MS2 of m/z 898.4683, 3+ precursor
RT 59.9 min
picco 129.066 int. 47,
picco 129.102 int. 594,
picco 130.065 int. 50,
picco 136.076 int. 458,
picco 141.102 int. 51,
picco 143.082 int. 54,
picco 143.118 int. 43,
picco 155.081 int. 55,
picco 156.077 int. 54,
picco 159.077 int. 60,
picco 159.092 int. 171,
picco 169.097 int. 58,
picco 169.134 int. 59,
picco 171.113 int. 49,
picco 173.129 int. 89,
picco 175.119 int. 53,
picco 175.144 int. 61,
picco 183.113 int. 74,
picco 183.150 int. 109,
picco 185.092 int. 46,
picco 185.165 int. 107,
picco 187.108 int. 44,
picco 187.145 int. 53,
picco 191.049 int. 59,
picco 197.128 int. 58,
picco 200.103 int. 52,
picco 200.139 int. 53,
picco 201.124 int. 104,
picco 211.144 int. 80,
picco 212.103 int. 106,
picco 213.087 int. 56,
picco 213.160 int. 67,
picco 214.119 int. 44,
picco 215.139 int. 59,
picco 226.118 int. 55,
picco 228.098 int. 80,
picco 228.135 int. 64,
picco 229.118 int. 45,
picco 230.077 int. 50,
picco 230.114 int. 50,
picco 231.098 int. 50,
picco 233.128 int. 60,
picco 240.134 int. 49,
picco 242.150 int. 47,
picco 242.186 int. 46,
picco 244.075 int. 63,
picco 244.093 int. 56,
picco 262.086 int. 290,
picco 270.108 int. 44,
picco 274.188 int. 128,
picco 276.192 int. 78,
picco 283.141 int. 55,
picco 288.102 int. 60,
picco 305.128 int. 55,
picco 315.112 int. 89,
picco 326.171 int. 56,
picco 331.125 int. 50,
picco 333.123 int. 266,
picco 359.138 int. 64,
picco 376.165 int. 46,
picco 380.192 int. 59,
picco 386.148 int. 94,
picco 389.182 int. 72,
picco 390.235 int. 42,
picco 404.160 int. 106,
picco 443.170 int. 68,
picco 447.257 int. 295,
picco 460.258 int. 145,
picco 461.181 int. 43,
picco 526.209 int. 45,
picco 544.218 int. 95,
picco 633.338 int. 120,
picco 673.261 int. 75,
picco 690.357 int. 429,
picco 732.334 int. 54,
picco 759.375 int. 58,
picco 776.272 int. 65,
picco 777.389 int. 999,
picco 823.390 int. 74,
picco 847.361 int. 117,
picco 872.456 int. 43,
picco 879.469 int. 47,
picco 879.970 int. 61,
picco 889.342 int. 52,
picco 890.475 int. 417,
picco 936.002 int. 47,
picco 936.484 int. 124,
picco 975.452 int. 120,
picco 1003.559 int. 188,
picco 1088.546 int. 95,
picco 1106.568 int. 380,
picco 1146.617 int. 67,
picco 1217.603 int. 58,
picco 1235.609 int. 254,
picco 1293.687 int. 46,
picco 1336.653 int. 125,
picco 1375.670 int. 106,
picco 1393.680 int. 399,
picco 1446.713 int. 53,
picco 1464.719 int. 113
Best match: DNTIEHLLPLFLAQLKDECPEVR
ID confidence: fairly high, 90%
Modified residues: none
Elemental formula: C120H193N31O37S
Monoisotopic mass: 2692.3894 Da
Measured neutral mass: 2692.383 Da
Residues the ladder does not order: D1-N2, I4-L7, P9-L10, L12-Q14, E18-E21
Peak identities: 175.119 y1; 230.077 b2; 274.188 y2; 331.125 b3; 732.334 y6; 823.390 b7; 847.361 y7; 879.469 y15^2; 879.970 y15^2 13C; 936.002 y16^2; 936.484 b8; 975.452 y8; 1088.546 y9; 1146.617 b10; 1293.687 b11

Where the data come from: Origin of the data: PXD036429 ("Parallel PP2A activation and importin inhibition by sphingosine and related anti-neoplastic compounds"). Sample from Mus musculus. The sample: material: recombinant PPP2R1A protein; treatment: 893-diazirine UV crosslinking; dose: 10 µM probe. Peptides were generated by digestion with trypsin. Spectra from Q Exactive HF, fragmentation method HCD.